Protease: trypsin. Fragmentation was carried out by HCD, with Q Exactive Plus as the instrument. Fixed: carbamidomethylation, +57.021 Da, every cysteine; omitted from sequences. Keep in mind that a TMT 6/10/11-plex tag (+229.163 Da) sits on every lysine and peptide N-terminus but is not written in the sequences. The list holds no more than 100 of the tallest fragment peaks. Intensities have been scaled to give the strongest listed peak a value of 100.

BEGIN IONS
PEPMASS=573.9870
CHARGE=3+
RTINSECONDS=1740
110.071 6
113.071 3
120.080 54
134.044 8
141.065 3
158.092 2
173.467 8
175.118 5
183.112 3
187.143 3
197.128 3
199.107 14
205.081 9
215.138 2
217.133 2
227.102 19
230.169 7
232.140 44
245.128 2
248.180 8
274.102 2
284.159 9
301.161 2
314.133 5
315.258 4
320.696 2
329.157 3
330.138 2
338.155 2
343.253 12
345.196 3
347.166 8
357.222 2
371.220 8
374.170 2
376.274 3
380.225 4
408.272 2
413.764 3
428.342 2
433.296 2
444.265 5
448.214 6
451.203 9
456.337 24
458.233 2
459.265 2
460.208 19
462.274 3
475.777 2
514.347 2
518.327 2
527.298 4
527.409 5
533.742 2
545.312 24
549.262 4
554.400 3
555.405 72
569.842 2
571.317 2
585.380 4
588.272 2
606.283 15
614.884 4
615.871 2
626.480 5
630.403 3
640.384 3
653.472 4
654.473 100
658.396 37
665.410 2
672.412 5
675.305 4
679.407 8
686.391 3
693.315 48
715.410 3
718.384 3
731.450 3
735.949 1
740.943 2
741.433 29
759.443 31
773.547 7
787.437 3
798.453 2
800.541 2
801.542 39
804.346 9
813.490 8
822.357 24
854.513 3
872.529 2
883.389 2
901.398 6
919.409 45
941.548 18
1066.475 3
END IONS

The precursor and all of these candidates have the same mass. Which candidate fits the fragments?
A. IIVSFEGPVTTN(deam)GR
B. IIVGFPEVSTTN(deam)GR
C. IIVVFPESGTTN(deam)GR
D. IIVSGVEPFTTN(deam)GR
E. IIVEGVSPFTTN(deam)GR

Answer: C

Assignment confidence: confident
Fragment assignments:
175.118	y1
232.140	y2
347.166	y3
448.214	y4
549.262	y5
606.283	y6
693.315	y7
822.357	y8
919.409	y9
460.208	y9^2
1066.475	y10
533.742	y10^2
343.253	b1
456.337	b2
555.405	b3
654.473	b4
801.542	b5
158.092	y1-NH3
329.157	y3-H2O
330.138	y3-NH3
588.272	y6-H2O
675.305	y7-H2O
338.155	y7-H2O^2
804.346	y8-H2O
901.398	y9-H2O
451.203	y9-H2O^2
315.258	a1
428.342	a2
527.409	a3
626.480	a4
773.547	a5
199.107	PE-CO internal
217.133	FP-CO internal
227.102	PE internal
245.128	FP internal
274.102	ESG internal
314.133	PES internal
374.170	FPE internal
120.080	imm. F
230.169	whole tag